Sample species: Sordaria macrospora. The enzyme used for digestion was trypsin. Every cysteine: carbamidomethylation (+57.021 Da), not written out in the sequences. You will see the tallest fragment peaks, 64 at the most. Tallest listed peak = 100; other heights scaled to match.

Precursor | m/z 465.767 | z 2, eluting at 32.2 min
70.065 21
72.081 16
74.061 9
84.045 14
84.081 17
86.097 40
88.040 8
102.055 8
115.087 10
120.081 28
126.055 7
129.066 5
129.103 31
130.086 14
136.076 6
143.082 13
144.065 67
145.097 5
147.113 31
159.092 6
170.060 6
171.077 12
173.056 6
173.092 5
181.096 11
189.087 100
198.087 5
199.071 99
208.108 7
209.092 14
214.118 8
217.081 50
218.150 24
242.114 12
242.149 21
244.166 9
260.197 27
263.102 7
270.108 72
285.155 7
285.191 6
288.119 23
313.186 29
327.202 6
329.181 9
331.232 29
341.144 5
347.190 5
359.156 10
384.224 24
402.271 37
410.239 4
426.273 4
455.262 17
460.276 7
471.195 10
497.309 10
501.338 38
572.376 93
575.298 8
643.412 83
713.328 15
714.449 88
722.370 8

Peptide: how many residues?
The peptide is 10 residues long.

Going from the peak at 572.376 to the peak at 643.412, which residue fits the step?
With a residue mass of 71.037, alanine (A) matches the gap of 71.036.

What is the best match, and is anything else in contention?
DTAAAVAALK, probability 0.99

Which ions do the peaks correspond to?
147.11,y1 +K
260.20,y2 +L
331.23,y3 +A
402.27,y4 +A
501.34,y5 +V
572.38,y6 +A
643.41,y7 +A
714.45,y8 +A
217.08,b2 +DT
288.12,b3 +A
359.16,b4 +A
129.10,y1-H2O
130.09,y1-NH3
199.07,b2-H2O
270.11,b3-H2O
341.14,b4-H2O
88.04,a1
189.09,a2
115.09,int AA-CO
143.08,int AA
145.10,int TA-CO
173.09,int TA
214.12,int AAA
242.15,int AAV
313.19,int AAAV
72.08,imm(V)
74.06,imm(T)
84.08,imm(K-NH3)
86.10,imm(L/I)

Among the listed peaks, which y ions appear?
y1, y2, y3, y4, y5, y6, y7 and y8.

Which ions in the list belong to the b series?
b2, b3 and b4.

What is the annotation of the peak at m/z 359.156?
You are looking at b4 at m/z 359.156, which corresponds to the first 4 residues (DTAA), charge 1+.